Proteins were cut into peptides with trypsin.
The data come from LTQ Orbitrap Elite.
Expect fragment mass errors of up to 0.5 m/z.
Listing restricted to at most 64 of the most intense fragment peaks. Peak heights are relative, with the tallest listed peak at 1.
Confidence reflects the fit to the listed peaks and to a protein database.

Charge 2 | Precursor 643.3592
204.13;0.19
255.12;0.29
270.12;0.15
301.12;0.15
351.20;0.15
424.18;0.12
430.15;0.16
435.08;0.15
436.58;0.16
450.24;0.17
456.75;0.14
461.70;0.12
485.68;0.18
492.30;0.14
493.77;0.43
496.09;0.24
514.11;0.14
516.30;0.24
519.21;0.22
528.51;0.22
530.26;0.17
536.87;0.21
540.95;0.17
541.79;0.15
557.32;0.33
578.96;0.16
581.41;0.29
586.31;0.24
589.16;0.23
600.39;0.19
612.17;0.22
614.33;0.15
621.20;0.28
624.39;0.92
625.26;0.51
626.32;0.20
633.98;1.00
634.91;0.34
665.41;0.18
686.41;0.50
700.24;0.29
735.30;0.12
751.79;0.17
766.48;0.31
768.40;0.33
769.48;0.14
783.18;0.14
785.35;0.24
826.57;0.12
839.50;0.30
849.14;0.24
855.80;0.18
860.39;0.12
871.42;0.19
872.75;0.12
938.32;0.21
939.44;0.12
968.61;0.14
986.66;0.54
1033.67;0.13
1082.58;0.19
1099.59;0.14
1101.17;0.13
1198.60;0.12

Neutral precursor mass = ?
1284.704 Da = 2 × (m/z − 1.00728).

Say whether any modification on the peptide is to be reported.
No, none to report.

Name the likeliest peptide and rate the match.
1. WLDGKHVVFGK (prob. 99%)

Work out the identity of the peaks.
| m/z | ion |
|---|---|
| 204.13 | y2 |
| 351.20 | y3 |
| 450.24 | y4 |
| 493.77 | y9^2 |
| 600.39 | b5 |
| 633.98 | precursor-H2O^2 |
| 686.41 | y6 |
| 871.42 | y8 |
| 986.66 | y9 |
| 1082.58 | b9 |
| 1099.59 | y10 |

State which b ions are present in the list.
b5 and b9.

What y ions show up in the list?
y2, y3, y4, y6, y8, y9 and y10.